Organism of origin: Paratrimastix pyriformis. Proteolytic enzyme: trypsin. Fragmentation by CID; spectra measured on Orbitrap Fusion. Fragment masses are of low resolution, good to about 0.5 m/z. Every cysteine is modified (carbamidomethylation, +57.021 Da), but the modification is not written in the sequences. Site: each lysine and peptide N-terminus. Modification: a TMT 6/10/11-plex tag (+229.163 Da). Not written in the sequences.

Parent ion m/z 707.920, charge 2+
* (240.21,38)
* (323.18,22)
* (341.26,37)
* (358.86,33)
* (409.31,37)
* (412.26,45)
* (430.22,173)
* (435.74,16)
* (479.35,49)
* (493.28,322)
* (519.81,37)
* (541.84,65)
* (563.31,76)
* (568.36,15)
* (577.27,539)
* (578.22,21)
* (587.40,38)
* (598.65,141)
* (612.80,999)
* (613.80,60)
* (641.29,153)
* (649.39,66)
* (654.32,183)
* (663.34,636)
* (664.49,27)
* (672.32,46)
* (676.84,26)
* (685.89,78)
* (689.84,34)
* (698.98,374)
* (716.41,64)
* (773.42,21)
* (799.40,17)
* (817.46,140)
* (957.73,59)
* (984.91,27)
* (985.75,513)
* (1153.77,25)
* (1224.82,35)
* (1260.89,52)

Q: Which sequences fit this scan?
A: KETPAPAATA
Assignment confidence: 99%

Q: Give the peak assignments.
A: b8^2+ at 612.80, b9^2+ at 663.34, b7^2+ at 577.27, b5 at 985.75, precursor-H2O^2+ at 698.98, b5^2+ at 493.28, b9-H2O^2+ at 654.32, y5 at 430.22, b3 at 817.46, b6^2+ at 541.84, b2 at 716.41, y5-H2O at 412.26, b1 at 587.40, b8 at 1224.82, b7 at 1153.77, b3-H2O at 799.40

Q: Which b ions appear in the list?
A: b1, b2, b3, b5, b6, b7, b8 and b9.

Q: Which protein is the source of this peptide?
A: Nascent polypeptide-associated complex subunit beta (PAPYR_10044, A0ABQ8U6W8), residues 155 to 164.

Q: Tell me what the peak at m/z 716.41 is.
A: m/z 716.41, ion b2, the first 2 residues (KE), charge 1+.

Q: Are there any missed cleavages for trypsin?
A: The chain stayed uncut after K1, which makes 1.